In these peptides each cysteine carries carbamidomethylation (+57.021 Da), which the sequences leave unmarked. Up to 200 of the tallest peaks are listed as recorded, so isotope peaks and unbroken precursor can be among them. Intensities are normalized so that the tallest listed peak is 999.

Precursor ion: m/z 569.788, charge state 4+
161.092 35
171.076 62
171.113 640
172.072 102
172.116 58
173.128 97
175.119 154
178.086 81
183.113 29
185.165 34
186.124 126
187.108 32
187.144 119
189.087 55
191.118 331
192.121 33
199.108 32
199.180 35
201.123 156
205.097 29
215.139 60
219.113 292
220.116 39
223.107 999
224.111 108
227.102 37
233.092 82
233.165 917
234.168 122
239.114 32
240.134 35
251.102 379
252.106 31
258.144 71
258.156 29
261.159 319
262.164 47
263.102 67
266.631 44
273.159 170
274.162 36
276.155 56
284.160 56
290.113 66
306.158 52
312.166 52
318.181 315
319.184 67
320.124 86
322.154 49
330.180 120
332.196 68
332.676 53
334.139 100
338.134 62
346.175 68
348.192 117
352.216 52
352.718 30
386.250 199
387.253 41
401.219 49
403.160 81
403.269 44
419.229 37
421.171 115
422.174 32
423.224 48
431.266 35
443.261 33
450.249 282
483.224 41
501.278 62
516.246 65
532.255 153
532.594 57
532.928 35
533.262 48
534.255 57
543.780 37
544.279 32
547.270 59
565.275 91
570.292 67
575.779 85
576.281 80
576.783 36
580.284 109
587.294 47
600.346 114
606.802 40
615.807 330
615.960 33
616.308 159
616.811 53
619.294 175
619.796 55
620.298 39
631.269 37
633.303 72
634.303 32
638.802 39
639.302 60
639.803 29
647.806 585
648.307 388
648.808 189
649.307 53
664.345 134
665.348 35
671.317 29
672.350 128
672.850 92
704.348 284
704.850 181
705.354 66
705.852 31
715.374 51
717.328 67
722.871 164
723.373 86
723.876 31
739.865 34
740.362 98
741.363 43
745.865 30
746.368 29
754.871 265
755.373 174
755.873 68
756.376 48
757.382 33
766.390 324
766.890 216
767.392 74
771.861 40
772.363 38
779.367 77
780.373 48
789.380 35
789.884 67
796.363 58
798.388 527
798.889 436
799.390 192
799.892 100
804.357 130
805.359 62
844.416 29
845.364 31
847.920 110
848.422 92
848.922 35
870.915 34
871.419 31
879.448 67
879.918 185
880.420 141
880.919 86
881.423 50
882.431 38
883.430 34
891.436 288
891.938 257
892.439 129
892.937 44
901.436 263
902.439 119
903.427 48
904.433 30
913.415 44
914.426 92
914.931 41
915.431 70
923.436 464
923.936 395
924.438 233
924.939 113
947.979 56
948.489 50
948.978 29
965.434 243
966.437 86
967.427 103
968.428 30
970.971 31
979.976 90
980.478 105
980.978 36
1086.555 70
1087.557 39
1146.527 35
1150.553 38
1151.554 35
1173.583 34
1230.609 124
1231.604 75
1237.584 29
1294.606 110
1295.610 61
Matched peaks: y(1) (175.119), y(2) (322.154), y(3) (450.249), y(4) (565.275), y(5) (664.345), y(5)^2 (332.676), y(6) (779.367), y(8) (965.434), y(8)^2 (483.224), y(9)^2 (547.270), y(10) (1150.553), y(10)^2 (575.779), y(11) (1237.584), y(11)^2 (619.294), y(12) (1294.606), y(12)^2 (647.806), y(13)^2 (704.348), y(14)^2 (754.871), y(15)^2 (798.388), y(16)^2 (879.918), y(17)^2 (923.436), y(17)^3 (615.960), y(18)^2 (979.976), b(2) (171.113), b(3) (318.181), b(4) (431.266), y(2)-CH4SO (258.156), y(3)-CH4SO (386.250), y(4)-CH4SO (501.278), y(5)-CH4SO (600.346), y(6)-CH4SO (715.374), y(7)-CH4SO (844.416), y(8)-CH4SO (901.436), y(10)-CH4SO (1086.555), y(10)-CH4SO^2 (543.780), y(11)-CH4SO (1173.583), y(11)-CH4SO^2 (587.294), y(12)-CH4SO (1230.609), y(12)-CH4SO^2 (615.807), y(12)-H2O^2 (638.802), y(13)-CH4SO^2 (672.350), y(14)-CH4SO^2 (722.871), y(14)-H2O^2 (745.865), y(15)-CH4SO^2 (766.390), y(15)-H2O^2 (789.380), y(16)-H2O^2 (870.915), y(17)-CH4SO^2 (891.436), y(17)-H2O^2 (914.426), y(18)-CH4SO^2 (947.979), y(18)-H2O^2 (970.971), b(17)-NH3^2 (847.920), a(4) (403.269), int LGS-H2O (240.134), int LGS (258.144), int SYS-H2O (320.124), int GSGK (330.180), int AFL (332.196), int SYS (338.134), int FLS (348.192), int AFLS (419.229), b(2)+i (172.116), b(3)+i (319.184), y(3)-CH4SO+i (387.253), y(10)-CH4SO^2+i (544.279), y(10)^2+i (576.281), y(10)^2+2i (576.783), y(12)-CH4SO^2+i (616.308), y(12)-CH4SO^2+2i (616.811), y(11)^2+i (619.796), y(11)^2+2i (620.298), y(12)-H2O^2+i (639.302), y(12)-H2O^2+2i (639.803), y(12)^2+i (648.307), y(12)^2+2i (648.808), y(12)^2+3i (649.307), y(5)+i (665.348), y(13)-CH4SO^2+i (672.850), y(13)^2+i (704.850), y(13)^2+2i (705.354), y(13)^2+3i (705.852), y(14)-CH4SO^2+i (723.373), y(14)-CH4SO^2+2i (723.876), y(14)-H2O^2+i (746.368), y(14)^2+i (755.373), y(14)^2+2i (755.873), y(14)^2+3i (756.376), y(15)-CH4SO^2+i (766.890), y(15)-CH4SO^2+2i (767.392), y(6)+i (780.373), y(15)-H2O^2+i (789.884), y(15)^2+i (798.889), y(15)^2+2i (799.390), y(15)^2+3i (799.892), b(17)-NH3^2+i (848.422), b(17)-NH3^2+2i (848.922), y(16)-H2O^2+i (871.419), y(16)^2+i (880.420), y(16)^2+2i (880.919), y(16)^2+3i (881.423), y(17)-CH4SO^2+i (891.938), y(17)-CH4SO^2+2i (892.439), y(17)-CH4SO^2+3i (892.937), y(8)-CH4SO+i (902.439), y(17)-H2O^2+i (914.931), y(17)-H2O^2+2i (915.431), y(17)^2+i (923.936), y(17)^2+2i (924.438), y(17)^2+3i (924.939), y(18)-CH4SO^2+i (948.489), y(8)+i (966.437), y(18)^2+i (980.478), y(18)^2+2i (980.978), y(10)-CH4SO+i (1087.557), y(10)+i (1151.554), y(12)-CH4SO+i (1231.604), y(12)+i (1295.610)
Best candidate: VAFLSYSTLGSGKGEDVDKM(+15.99)R (99%)
Share of listed intensity explained: 64% | Bonds covered: 18 of 20 | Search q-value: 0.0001 | Taxon: Roseburia intestinalis | Measured neutral mass: 2275.123 Da | Stretches of unproven order: V1-A2, G14-E15

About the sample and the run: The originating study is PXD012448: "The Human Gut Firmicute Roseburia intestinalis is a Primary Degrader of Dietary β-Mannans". The biological material was derived from Roseburia intestinalis L1-82. Sample details: strain: L1-82; genome: PRJNA30005; medium: YCFA with 0.5% glucose; time: mid-exponential phase. Digestion of the proteins employed trypsin. The instrument in this experiment was Q Exactive; ions were fragmented by HCD.